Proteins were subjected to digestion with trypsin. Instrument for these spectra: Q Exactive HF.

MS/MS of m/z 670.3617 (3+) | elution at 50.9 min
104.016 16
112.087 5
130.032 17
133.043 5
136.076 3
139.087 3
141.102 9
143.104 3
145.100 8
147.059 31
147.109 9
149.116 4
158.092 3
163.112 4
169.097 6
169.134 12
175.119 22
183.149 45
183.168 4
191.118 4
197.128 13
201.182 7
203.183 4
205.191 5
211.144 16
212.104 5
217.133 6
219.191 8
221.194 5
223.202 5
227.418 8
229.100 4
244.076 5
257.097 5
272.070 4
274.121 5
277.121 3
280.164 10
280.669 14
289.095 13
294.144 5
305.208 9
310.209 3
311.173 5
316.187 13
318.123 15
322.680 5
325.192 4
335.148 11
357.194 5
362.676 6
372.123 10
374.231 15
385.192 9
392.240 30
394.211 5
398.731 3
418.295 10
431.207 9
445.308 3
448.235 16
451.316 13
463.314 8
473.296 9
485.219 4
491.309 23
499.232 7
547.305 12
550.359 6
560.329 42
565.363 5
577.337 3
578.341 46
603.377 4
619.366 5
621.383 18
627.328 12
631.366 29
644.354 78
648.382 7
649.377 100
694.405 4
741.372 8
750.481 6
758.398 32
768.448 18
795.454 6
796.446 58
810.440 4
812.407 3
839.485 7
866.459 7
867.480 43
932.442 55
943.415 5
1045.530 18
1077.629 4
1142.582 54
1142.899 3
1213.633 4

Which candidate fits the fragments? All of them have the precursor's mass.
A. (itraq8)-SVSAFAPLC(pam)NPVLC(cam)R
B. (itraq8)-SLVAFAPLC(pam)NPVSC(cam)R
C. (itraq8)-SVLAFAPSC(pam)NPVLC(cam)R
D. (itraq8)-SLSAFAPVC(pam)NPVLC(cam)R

A fits best. Matched ions (b and y): 18 for A, 3 for B, 11 for C and 10 for D.

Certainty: probable, 90%
Fragment matches: 175.119 = y1; 335.148 = y2; 448.235 = y3; 547.305 = y4; 644.354 = y5; 322.680 = y5^2+; 758.398 = y6; 932.442 = y7; 1045.530 = y8; 1142.582 = y9; 1213.633 = y10; 392.240 = b1; 491.309 = b2; 578.341 = b3; 649.377 = b4; 796.446 = b5; 867.480 = b6; 1077.629 = b8; 158.092 = y1-17; 318.123 = y2-17; 431.207 = y3-17; 627.328 = y5-17; 741.372 = y6-17; 473.296 = b2-18; 560.329 = b3-18; 631.366 = b4-18; 463.314 = a2; 550.359 = a3; 621.383 = a4; 141.102 = AP-28 internal; 169.097 = AP internal; 169.134 = PV-28 internal; 183.149 = PL-28 internal; 197.128 = PV internal; 211.144 = PL internal; 212.104 = NP internal; 274.121 = LC(cam) internal; 289.095 = C(pam)N internal; 310.209 = PVL internal; 311.173 = NPV internal; 385.192 = PLC(pam) internal; 485.219 = C(pam)NPV internal; 499.232 = PLC(pam)N internal; 112.087 = imm. R-17; 133.043 = imm. C(cam)